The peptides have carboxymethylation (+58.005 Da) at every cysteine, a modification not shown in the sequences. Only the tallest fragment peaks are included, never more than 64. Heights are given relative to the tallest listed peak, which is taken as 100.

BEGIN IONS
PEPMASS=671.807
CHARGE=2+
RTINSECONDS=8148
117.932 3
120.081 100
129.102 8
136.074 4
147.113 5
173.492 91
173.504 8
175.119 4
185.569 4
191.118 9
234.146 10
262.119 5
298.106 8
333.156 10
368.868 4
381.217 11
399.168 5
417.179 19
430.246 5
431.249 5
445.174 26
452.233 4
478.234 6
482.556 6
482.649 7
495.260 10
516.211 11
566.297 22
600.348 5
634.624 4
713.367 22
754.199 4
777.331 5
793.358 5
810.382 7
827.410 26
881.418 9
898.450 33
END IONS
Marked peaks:
- 147.113: y1
- 234.146: y2
- 381.217: y3
- 495.260: y4
- 566.297: y5
- 713.367: y6
- 827.410: y7
- 898.450: y8
- 298.106: b3
- 445.174: b4
- 516.211: b5
- 777.331: b7
- 129.102: y1-H2O
- 478.234: y4-NH3
- 810.382: y7-NH3
- 881.418: y8-NH3
- 417.179: a4
- 262.119: internal NF
- 333.156: internal FAN
- 120.081: imm(F)
Proposed sequence: (pyro)-QDAFANFANFSK (confidence 99%)
Monoisotopic mass: 1341.5990 Da
Backbone bonds with an ion: 9 of 11
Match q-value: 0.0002
Protein's organism: Homo sapiens
Order not fixed by the main ion series: Q1-A3

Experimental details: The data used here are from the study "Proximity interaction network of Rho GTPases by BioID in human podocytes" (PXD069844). In terms of species, the sample is from Homo sapiens. For digestion, trypsin was used. The instrument in this experiment was Orbitrap Fusion.